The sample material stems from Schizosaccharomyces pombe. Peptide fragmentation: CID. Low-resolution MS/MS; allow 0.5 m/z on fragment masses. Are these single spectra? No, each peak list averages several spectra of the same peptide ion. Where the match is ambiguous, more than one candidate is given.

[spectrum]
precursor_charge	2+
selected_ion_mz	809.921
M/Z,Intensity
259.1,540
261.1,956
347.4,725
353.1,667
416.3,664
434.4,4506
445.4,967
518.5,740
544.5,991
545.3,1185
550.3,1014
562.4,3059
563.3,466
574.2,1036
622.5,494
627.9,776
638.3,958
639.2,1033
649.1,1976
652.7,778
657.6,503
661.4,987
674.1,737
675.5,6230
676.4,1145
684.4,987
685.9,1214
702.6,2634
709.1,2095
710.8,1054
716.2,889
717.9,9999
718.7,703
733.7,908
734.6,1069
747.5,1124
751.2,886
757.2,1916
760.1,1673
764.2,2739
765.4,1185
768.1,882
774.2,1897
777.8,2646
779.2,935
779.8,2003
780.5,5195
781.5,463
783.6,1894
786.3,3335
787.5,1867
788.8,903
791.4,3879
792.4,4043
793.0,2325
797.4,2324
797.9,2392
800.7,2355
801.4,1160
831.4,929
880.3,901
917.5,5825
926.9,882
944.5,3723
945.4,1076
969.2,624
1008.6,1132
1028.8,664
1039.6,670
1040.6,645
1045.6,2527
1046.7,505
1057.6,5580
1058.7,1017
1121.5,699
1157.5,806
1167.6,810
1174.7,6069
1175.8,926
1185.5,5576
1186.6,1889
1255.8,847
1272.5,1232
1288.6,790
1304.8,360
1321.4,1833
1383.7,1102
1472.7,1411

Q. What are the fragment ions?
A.
347.4 y3
416.3 y4-H2O
434.4 y4
445.4 b4
545.3 y5-NH3
562.4 y5
563.3 y5 iso1
574.2 b5
657.6 y6-H2O
661.4 y11^2
675.5 y6
676.4 y6 iso1
684.4 b6-H2O
702.6 b6
717.9 y12^2
797.4 b7-H2O
917.5 y8
944.5 b8
945.4 b8 iso1
1039.6 b9-H2O
1045.6 y9
1046.7 y9 iso1
1057.6 b9
1058.7 b9 iso1
1167.6 b10-H2O
1174.7 y10
1175.8 y10 iso1
1185.5 b10
1186.6 b10 iso1
1255.8 b11-NH3
1304.8 y11-NH3
1383.7 b12-H2O
1472.7 b13

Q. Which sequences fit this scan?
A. AILM[Oxidation]EQLELQSEAK, probability 0.99

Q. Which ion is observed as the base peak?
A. For m/z 717.9, the assignment is y12^2: the last 12 residues (LMEQLELQSEAK), charge 2+.

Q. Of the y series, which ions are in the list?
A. y3, y4, y5, y6, y8, y9, y10, y11 and y12.

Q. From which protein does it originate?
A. HMG box-containing protein C10F6.08c (SPAC10F6.08c, O42648), residues 58 to 71.

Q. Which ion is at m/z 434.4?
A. At m/z 434.4: y4, corresponding to the last 4 residues (SEAK), charge 1+.